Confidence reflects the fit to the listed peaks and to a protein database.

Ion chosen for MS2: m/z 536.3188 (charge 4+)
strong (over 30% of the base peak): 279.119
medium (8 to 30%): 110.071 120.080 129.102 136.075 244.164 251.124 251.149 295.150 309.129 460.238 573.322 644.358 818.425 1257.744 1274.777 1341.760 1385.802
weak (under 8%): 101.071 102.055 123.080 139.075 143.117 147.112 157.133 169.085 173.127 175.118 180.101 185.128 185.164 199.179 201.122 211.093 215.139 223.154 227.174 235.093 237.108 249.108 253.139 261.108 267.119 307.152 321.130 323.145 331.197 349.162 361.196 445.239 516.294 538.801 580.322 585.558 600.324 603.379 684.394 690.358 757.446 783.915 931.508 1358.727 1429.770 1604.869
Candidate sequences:
- ILKAGGKILTFDQLALESPK (90%)
Precursor mass error: +0.0 ppm; Share of listed intensity explained: 30%; Taxon: Mus musculus
Fragment annotation:
101.071,Q immonium
102.055,E immonium
120.080,F immonium
129.102,y_1-H2O
147.112,y_1
199.179,a_2
227.174,b_2
244.164,y_2
331.197,y_3
460.238,y_4
573.322,y_5
644.358,y_6
684.394,b_13-H2O++
757.446,y_7
1257.744,b_12
1385.802,b_13

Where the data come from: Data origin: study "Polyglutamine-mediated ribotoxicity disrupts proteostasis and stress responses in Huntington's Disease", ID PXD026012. The study covers Homo sapiens and Mus musculus. The sample: method: HCD, Orbitrap MS/MS peak list (MaxQuant). Protein cleavage by trypsin. The software merged each recognised isotope cluster into one peak at charge 1.